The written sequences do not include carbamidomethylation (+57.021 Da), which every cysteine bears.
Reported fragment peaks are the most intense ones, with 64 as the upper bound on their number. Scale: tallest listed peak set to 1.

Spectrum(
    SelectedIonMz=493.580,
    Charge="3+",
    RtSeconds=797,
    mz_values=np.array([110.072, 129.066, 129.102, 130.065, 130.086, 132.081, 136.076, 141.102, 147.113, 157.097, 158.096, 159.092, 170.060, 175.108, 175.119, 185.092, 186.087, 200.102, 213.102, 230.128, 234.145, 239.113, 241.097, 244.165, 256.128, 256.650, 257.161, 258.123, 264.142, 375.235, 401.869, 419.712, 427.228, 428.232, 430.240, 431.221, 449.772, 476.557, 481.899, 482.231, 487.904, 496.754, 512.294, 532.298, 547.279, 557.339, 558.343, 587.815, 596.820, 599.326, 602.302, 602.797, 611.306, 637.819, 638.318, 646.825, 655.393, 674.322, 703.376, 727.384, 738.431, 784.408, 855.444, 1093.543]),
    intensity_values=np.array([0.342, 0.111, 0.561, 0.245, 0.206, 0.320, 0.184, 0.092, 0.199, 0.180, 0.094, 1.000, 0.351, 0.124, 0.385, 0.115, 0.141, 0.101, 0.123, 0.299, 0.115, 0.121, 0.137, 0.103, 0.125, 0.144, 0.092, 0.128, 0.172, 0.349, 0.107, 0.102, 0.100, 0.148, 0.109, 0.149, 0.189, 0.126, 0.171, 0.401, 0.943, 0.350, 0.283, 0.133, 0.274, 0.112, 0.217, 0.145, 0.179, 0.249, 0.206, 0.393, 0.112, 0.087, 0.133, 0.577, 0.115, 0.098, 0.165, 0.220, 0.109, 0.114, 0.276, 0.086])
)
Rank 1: WAQTHQQSHSLR
Confidence: firm
Chemical formula: C63H95N23O19; Monoisotopic mass: 1477.7175 Da; Bonds covered: 10 of 11; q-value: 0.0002; Protein: Vacuolar amino acid transporter 3 (A0A0F7SSQ0); Residues: 232-243; Order not fixed by the main ion series: S10-L11
Fragment assignments: y1 (175.119); y3 (375.235); y4 (512.294); y4(2+) (256.650); y5 (599.326); y6 (727.384); y7 (855.444); y8(2+) (496.754); y9 (1093.543); y9(2+) (547.279); y10(2+) (611.306); y11(2+) (646.825); b2 (258.123); y7-NH3(2+) (419.712); y10-H2O(2+) (602.302); y10-NH3(2+) (602.797); y11-H2O(2+) (637.819); y11-NH3(2+) (638.318); a2 (230.128); prec-NH3(3+) (487.904); int. AQ (200.102); int. TH (239.113); Imm-H (110.072); Imm-W (159.092)

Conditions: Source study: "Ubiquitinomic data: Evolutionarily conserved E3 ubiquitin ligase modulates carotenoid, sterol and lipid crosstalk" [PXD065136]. Sample: Phaffia rhodozyma. Conditions of this sample: strain: CBS 6938; material: cells; time: 12 h culture; extract: K-ε-GG ubiquitin remnant peptide enrichment. Proteolysis: trypsin. Instrument used: Q Exactive HF-X. Fragmentation used: HCD.